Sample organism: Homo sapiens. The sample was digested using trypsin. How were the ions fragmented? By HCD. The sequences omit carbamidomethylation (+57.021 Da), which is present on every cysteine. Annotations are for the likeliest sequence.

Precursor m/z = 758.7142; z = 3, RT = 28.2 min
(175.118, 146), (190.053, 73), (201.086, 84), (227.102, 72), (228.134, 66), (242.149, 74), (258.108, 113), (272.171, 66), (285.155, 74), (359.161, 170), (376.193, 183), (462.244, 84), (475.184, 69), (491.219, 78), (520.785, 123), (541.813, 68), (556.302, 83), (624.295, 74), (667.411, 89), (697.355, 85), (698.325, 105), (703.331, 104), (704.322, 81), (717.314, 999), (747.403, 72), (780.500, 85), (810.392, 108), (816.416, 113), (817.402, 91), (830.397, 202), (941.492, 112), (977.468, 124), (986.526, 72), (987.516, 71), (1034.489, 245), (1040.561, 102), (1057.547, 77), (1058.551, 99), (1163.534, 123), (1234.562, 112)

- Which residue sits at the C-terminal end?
  Arginine, R.

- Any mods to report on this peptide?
  Yes, list acetylation on the N-terminus.

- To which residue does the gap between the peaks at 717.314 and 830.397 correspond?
  A difference of 113.083 is observed; it matches leucine or isoleucine (L/I), residue mass 113.084.

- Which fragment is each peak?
  175.12 -> y1 | 376.19 -> y4 | 491.22 -> y5 | 717.31 -> y7 | 359.16 -> y7 2+ | 830.40 -> y8 | 977.47 -> y9 | 1034.49 -> y10 | 1163.53 -> y11 | 1234.56 -> y12 | 941.49 -> b8 | 1040.56 -> b9 | 520.79 -> b9 2+ | 556.30 -> b10 2+ | 624.30 -> b5-H2O | 810.39 -> b7-H2O | 462.24 -> b8-H2O 2+ | 201.09 -> int. AE | 227.10 -> int. PE | 258.11 -> int. AEG

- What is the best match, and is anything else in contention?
  (+42.01)-EVKNEVSLVAEGFLPEDGSGR [firm]

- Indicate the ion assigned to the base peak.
  m/z 717.314 = y7; the last 7 residues (PEDGSGR), charge 1+.

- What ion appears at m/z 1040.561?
  The signal at m/z 1040.561 corresponds to b9, namely the first 9 residues (EVKNEVSLV), charge 1+.

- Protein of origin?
  Elongator complex protein 1 (ELP1, O95163), residues 50 to 70.

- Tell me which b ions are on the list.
  b8, b9 and b10.